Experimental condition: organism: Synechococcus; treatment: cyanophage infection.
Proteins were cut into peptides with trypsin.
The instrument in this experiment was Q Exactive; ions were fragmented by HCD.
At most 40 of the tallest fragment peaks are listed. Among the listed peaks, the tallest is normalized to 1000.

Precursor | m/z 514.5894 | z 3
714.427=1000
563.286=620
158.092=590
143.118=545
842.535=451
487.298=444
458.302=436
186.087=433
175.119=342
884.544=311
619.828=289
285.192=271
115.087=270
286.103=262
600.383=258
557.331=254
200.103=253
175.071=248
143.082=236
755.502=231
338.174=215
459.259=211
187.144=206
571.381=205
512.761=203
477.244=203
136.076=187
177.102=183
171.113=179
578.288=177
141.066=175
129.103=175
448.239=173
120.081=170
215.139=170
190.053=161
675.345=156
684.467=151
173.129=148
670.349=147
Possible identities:
- DSTLTEADHIANVR (confidence 99%)
Formula: C63H104N20O25; Theoretical neutral mass: 1540.7481 Da; Bond coverage: 6 of 13; Neutral mass: 1540.746 Da; Residues whose order the peaks leave open: D1-S2, A7-V13
Ions assigned:
175.119 y1
448.239 y8(2+)
512.761 y9(2+)
563.286 y10(2+)
619.828 y11(2+)
670.349 y12(2+)
158.092 y1-17
286.103 b3-18
175.071 a2